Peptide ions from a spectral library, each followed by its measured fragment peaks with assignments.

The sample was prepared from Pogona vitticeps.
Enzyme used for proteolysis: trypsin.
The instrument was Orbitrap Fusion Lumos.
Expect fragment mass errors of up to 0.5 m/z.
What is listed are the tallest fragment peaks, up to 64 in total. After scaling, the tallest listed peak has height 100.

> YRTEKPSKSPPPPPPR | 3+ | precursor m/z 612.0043
282.3	13	y5++
299.2	10	?
330.8	22	?
379.3	72	?
445.0	12	?
477.7	13	?
488.0	11	?
495.8	27	b8++
496.5	17	?
520.6	13	?
521.5	36	?
528.3	26	?
530.7	19	?
533.7	10	?
539.2	29	?
540.0	11	?
544.5	22	?
550.3	10	b4
553.7	20	?
559.4	13	?
562.2	17	?
563.5	46	y5
567.6	14	?
570.0	10	?
574.0	19	?
578.6	10	?
580.0	11	?
587.9	31	b10++
590.3	11	?
592.5	22	?
596.6	35	?
598.4	20	?
600.4	28	?
603.0	88	?
607.7	100	?
633.6	17	?
639.2	16	?
656.4	10	?
657.5	16	?
660.4	43	y6
666.7	17	?
697.5	13	?
709.6	10	?
715.8	18	?
722.3	13	?
731.4	20	?
747.6	19	?
751.3	10	?
757.5	48	y7
761.5	29	?
766.5	11	?
780.4	19	?
784.4	16	?
795.8	18	?
799.9	13	?
816.1	12	?
830.2	19	?
844.5	45	y8
898.1	13	?
921.5	10	?
990.5	17	b8
1049.6	10	?
1059.5	39	y10
1077.6	43	b9
Probability correct: 99%

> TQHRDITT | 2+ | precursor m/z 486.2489
195.2	7	?
203.3	8	?
212.2	3	b2-H2O
221.2	12	y2
230.2	17	b2
293.4	3	?
303.3	5	?
310.7	4	?
312.3	5	?
319.8	34	b5++
320.4	6	?
340.2	5	?
349.5	4	?
353.5	5	?
358.7	6	?
362.5	25	?
367.4	9	b3 or b6-H2O++
368.2	3	?
371.9	21	y6++
376.5	36	b6++
383.1	3	?
387.4	4	?
391.4	6	?
395.7	5	?
400.4	8	?
404.0	4	?
404.8	12	?
409.4	9	?
413.0	8	?
417.9	36	?
426.8	38	b7++ or y7-H2O++
427.4	8	?
435.9	9	y7++
446.6	7	?
450.6	3	?
456.0	3	?
460.0	11	?
464.4	5	?
468.4	9	?
477.2	10	parent-H2O++
477.9	11	?
481.0	3	?
494.4	3	?
522.4	5	?
579.4	5	?
605.4	24	y5
621.3	3	b5-NH3
623.4	7	?
633.4	2	?
638.4	30	b5
680.5	4	?
698.4	4	?
707.4	3	?
723.4	15	a6
724.4	4	?
734.4	4	b6-NH3
742.4	100	y6
751.4	31	b6
799.4	5	?
808.4	6	?
824.5	4	a7
834.4	12	b7-H2O
852.4	12	b7
870.4	8	y7
Probability correct: 99%

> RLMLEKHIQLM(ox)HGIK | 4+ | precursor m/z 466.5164
175.3	7	?
242.3	5	?
302.0	6	?
340.6	6	?
349.1	4	?
384.1	4	?
408.4	6	?
421.1	4	?
436.2	6	?
450.4	5	?
453.6	4	?
455.2	32	b7++
457.4	6	?
458.3	9	?
461.4	8	?
462.9	15	?
478.7	5	?
482.8	60	?
487.0	5	?
500.4	18	?
501.4	9	?
506.5	4	?
510.3	41	?
511.1	10	?
518.8	21	?
519.6	12	?
529.6	6	?
535.7	10	?
541.3	5	?
544.2	9	?
550.4	4	?
557.8	8	?
563.7	5	?
566.7	8	?
568.4	6	?
572.3	7	?
575.5	39	b9++
578.3	18	?
580.0	9	?
583.9	25	?
586.1	21	?
587.1	12	?
594.6	16	?
597.6	6	?
605.3	4	?
610.8	33	y10++
630.8	5	?
631.5	8	?
633.5	5	?
637.0	8	?
639.8	10	?
643.2	100	b5
646.4	4	?
650.2	7	?
654.4	4	?
674.7	5	?
680.7	10	?
683.6	12	?
693.5	9	?
697.4	6	?
714.5	9	y6
811.6	5	?
821.5	5	?
908.5	14	b7
Probability correct: 90%

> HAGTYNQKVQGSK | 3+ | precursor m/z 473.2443
181.3	17	a2
209.3	39	b2
234.3	9	y2
240.3	9	?
251.9	10	?
273.1	11	?
291.3	31	y3
322.7	15	b6++
323.8	9	?
349.4	15	?
355.9	9	?
367.3	35	b4
378.9	13	?
379.7	19	?
401.4	11	y4-H2O
402.4	24	?
419.4	39	y4
428.1	14	?
434.1	27	?
436.4	10	?
442.4	11	?
444.7	14	?
450.4	13	?
456.0	8	?
461.9	29	?
465.3	10	?
467.5	46	parent-H2O+++
468.1	69	?
483.3	8	?
486.4	9	?
492.1	10	?
500.4	26	b9++ or y5-H2O
502.3	12	a5
512.4	18	?
518.4	100	y5
526.5	18	y9++
530.3	49	b5
547.5	9	?
564.5	10	b10++
567.5	12	?
577.5	10	?
596.6	21	?
597.4	10	?
605.6	65	y11++
611.0	45	?
623.5	9	?
627.5	18	b12-H2O++
628.4	9	?
632.1	22	?
632.8	8	?
636.7	14	b12++
641.1	75	y12++
644.4	49	b6
646.4	69	y6
661.3	11	?
755.4	20	?
757.5	34	?
772.4	49	b7
774.5	24	y7
789.4	18	?
871.5	13	?
888.5	26	?
900.5	8	b8
1051.6	10	y9
Probability correct: 99%